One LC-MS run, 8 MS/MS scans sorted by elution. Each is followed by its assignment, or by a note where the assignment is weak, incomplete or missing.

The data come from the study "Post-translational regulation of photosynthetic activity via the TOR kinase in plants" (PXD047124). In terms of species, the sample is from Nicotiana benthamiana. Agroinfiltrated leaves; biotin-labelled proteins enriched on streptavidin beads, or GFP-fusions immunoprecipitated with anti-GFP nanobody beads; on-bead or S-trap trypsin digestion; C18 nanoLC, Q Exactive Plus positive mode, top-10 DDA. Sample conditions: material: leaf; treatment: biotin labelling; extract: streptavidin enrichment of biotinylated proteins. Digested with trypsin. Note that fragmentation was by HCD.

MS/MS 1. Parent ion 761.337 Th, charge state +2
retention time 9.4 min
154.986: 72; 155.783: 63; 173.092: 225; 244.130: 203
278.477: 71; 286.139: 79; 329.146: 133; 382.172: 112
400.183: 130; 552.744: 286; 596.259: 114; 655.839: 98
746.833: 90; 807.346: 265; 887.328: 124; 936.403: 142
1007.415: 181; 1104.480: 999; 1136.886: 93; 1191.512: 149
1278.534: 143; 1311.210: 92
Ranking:
#1 TAASSPAEGSDSAGDAK, 90%
Modifications: none | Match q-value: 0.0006 | Order taken from the database: T1-A2, A7-E8, G9-K17
Matched peaks:
154.986: 72 (?); 155.783: 63 (?); 173.092: 225 (b2); 244.130: 203 (b3)
278.477: 71 (?); 286.139: 79 (?); 329.146: 133 (?); 382.172: 112 (?)
400.183: 130 (b5-H2O); 552.744: 286 (y12^2); 596.259: 114 (y13^2); 655.839: 98 (?)
746.833: 90 (?); 807.346: 265 (y9); 887.328: 124 (?); 936.403: 142 (?)
1007.415: 181 (y11); 1104.480: 999 (y12); 1136.886: 93 (?); 1191.512: 149 (y13)
1278.534: 143 (y14); 1311.210: 92 (?)

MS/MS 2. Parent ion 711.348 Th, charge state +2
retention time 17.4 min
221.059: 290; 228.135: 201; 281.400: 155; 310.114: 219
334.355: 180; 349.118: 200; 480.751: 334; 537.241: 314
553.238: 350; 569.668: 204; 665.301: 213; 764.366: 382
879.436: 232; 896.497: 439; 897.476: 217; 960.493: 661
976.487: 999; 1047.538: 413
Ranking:
#1 GIGM[Oxidation]APVVQGGM[Dioxidation]TR, 35%
#2 something else, 65%
Matched peaks:
221.059: 290 (?); 228.135: 201 (b3); 281.400: 155 (?); 310.114: 219 (?)
334.355: 180 (?); 349.118: 200 (?); 480.751: 334 (?); 537.241: 314 (?)
553.238: 350 (y5); 569.668: 204 (?); 665.301: 213 (?); 764.366: 382 (?)
879.436: 232 (y8); 896.497: 439 (?); 897.476: 217 (?); 960.493: 661 (?)
976.487: 999 (y9); 1047.538: 413 (y10)

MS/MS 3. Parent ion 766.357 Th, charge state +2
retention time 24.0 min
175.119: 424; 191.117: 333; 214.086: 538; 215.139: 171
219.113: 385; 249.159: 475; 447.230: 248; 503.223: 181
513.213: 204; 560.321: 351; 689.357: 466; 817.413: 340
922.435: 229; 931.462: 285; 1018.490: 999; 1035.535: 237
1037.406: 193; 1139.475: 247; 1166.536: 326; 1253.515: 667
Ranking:
#1 FAFM[Oxidation]SNQEINSAR selected as M+1, 99%
Modifications: oxidation on M4 | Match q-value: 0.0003 | Order taken from the database: F1-A2, F3-M4, N10-A12
Matched peaks:
175.119: 424 (y1); 191.117: 333 (a2); 214.086: 538 (?); 215.139: 171 (?)
219.113: 385 (b2); 249.159: 475 (?); 447.230: 248 (y4); 503.223: 181 (?)
513.213: 204 (b4); 560.321: 351 (y5); 689.357: 466 (y6); 817.413: 340 (y7)
922.435: 229 (?); 931.462: 285 (y8); 1018.490: 999 (y9); 1035.535: 237 (?)
1037.406: 193 (?); 1139.475: 247 (?); 1166.536: 326 (?); 1253.515: 667 (?)

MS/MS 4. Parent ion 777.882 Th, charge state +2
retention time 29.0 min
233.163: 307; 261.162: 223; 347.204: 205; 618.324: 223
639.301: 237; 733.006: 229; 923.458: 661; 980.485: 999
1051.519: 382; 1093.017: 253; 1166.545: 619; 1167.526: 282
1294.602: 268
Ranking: not identified

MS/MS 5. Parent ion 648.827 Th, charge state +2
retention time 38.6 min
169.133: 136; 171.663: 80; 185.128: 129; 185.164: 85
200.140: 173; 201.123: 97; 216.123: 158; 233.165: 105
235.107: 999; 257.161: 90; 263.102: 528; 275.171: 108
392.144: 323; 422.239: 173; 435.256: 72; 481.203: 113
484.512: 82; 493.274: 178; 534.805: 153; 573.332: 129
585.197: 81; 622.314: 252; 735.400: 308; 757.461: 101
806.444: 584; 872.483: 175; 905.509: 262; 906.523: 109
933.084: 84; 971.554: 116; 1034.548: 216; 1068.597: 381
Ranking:
#1 DFEVAIEAFQK, 75%
#2 something else, 25%
Matched peaks:
169.133: 136 (?); 171.663: 80 (?); 185.128: 129 (int(AI)); 185.164: 85 (?)
200.140: 173 (?); 201.123: 97 (?); 216.123: 158 (?); 233.165: 105 (?)
235.107: 999 (a2); 257.161: 90 (y2-H2O); 263.102: 528 (b2); 275.171: 108 (y2)
392.144: 323 (b3); 422.239: 173 (y3); 435.256: 72 (?); 481.203: 113 (?)
484.512: 82 (?); 493.274: 178 (y4); 534.805: 153 (?); 573.332: 129 (?)
585.197: 81 (?); 622.314: 252 (y5); 735.400: 308 (y6); 757.461: 101 (?)
806.444: 584 (y7); 872.483: 175 (?); 905.509: 262 (y8); 906.523: 109 (?)
933.084: 84 (?); 971.554: 116 (?); 1034.548: 216 (y9); 1068.597: 381 (?)

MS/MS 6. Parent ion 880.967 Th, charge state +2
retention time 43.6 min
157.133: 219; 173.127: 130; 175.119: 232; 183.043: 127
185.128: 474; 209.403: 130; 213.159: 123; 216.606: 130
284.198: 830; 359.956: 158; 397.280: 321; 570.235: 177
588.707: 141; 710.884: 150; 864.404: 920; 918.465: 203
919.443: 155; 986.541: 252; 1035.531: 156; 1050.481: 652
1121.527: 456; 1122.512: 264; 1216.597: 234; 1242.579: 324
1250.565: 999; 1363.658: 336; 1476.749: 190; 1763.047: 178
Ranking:
#1 ALVLIEAWGESSSELR selected as M+1, 99%
Modifications: none | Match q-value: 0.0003 | Order taken from the database: A1-L2, G9-L15
Matched peaks:
157.133: 219 (a2); 173.127: 130 (?); 175.119: 232 (y1); 183.043: 127 (?)
185.128: 474 (b2); 209.403: 130 (?); 213.159: 123 (int(LV)); 216.606: 130 (?)
284.198: 830 (b3); 359.956: 158 (?); 397.280: 321 (b4); 570.235: 177 (?)
588.707: 141 (?); 710.884: 150 (?); 864.404: 920 (y8); 918.465: 203 (?)
919.443: 155 (?); 986.541: 252 (?); 1035.531: 156 (?); 1050.481: 652 (y9)
1121.527: 456 (y10); 1122.512: 264 (?); 1216.597: 234 (?); 1242.579: 324 (?)
1250.565: 999 (y11); 1363.658: 336 (y12); 1476.749: 190 (y13); 1763.047: 178 (?)

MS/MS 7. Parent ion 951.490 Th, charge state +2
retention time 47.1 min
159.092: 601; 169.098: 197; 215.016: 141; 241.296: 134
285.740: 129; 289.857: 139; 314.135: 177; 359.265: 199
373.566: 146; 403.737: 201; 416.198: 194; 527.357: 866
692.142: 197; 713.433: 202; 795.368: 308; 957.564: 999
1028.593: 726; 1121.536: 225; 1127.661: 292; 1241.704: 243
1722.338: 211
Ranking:
#1 AADWSENVAPFWPAVIK selected as M+1, 90%
Modifications: none | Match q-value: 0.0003 | Order taken from the database: A1-E6, P10-F11, P13-A14, V15-K17
Matched peaks:
159.092: 601 (immonium W); 169.098: 197 (int(AP)); 215.016: 141 (?); 241.296: 134 (?)
285.740: 129 (?); 289.857: 139 (?); 314.135: 177 (?); 359.265: 199 (y3)
373.566: 146 (?); 403.737: 201 (?); 416.198: 194 (?); 527.357: 866 (y5)
692.142: 197 (?); 713.433: 202 (y6); 795.368: 308 (?); 957.564: 999 (y8)
1028.593: 726 (y9); 1121.536: 225 (?); 1127.661: 292 (y10); 1241.704: 243 (y11)
1722.338: 211 (?)

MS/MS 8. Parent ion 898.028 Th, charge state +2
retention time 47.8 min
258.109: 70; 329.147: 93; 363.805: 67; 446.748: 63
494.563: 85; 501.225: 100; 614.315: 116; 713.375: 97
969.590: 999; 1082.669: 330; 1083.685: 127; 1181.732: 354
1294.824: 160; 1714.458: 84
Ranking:
#1 ATQEAIVLPPFVAIAVR, 90%
Modifications: none | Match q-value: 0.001 | Order taken from the database: A1-A5, P9-R17
Matched peaks:
258.109: 70 (int(QE)); 329.147: 93 (int(QEA)); 363.805: 67 (?); 446.748: 63 (?)
494.563: 85 (?); 501.225: 100 (b5); 614.315: 116 (b6); 713.375: 97 (b7)
969.590: 999 (y9); 1082.669: 330 (y10); 1083.685: 127 (?); 1181.732: 354 (y11)
1294.824: 160 (y12); 1714.458: 84 (?)